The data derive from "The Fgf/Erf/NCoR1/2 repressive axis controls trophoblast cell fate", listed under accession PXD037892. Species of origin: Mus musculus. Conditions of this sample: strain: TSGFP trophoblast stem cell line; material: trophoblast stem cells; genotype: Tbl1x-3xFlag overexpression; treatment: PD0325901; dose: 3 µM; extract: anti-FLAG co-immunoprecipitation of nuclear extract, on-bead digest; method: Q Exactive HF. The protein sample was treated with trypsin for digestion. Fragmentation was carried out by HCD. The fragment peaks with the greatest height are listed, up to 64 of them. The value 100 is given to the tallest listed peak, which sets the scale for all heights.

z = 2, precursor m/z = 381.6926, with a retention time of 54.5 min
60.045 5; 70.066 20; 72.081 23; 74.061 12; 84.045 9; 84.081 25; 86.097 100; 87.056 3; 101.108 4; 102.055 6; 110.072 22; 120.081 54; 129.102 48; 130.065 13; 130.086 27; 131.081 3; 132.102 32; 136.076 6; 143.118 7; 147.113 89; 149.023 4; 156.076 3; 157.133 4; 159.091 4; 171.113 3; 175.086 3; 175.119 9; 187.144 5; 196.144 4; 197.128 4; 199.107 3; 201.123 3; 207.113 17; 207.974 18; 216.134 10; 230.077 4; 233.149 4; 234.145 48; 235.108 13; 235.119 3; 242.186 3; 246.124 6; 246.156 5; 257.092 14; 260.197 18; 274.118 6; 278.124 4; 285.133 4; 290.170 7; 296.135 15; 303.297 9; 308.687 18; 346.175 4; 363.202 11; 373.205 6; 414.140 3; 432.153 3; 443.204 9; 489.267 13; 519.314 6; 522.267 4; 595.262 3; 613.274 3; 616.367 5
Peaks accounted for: no assignments
First choice: unknown